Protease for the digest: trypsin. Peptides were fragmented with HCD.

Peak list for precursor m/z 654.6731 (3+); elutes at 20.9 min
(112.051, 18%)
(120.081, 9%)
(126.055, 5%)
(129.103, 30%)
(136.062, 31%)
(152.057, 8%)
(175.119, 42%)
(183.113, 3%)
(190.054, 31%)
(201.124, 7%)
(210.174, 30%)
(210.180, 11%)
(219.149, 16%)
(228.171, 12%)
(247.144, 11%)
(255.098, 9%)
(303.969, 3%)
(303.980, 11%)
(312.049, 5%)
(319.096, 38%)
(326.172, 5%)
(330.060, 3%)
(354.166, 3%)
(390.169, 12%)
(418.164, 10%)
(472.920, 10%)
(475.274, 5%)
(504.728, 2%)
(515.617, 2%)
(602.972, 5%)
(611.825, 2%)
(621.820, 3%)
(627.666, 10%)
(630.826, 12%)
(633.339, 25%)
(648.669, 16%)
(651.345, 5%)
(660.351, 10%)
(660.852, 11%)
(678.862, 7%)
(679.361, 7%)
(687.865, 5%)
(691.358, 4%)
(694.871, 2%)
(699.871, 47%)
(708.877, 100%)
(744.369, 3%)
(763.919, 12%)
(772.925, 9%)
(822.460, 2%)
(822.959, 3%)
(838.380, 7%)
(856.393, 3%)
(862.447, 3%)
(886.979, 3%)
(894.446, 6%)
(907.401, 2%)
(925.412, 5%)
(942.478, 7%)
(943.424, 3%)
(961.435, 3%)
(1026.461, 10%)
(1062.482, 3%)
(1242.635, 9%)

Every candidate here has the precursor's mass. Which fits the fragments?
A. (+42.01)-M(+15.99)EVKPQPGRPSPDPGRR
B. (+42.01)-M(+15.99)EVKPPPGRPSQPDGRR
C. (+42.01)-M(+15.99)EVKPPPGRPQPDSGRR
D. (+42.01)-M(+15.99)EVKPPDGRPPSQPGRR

C, peptide (+42.01)-M(+15.99)EVKPPPGRPQPDSGRR. Matched b and y ions per candidate: 10 for A, 11 for B, 13 for C and 11 for D.

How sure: 99%
Annotation: 175.119 y1, 475.274 y4, 611.825 y11 2+, 660.351 y12 2+, 708.877 y13 2+, 772.925 y14 2+, 515.617 y14 3+, 822.460 y15 2+, 886.979 y16 2+, 190.054 b1, 319.096 b2, 418.164 b3, 894.446 b8, 744.369 b13 2+, 651.345 y12-H2O 2+, 699.871 y13-H2O 2+, 763.919 y14-H2O 2+, 255.098 b2-CH4SO, 354.166 b3-CH4SO, 390.169 a3, 633.339 p-CH4SO 3+, 648.669 p-H2O 3+, 228.171 internal VK, 660.852 y12 2+ isotope, 822.959 y15 2+ isotope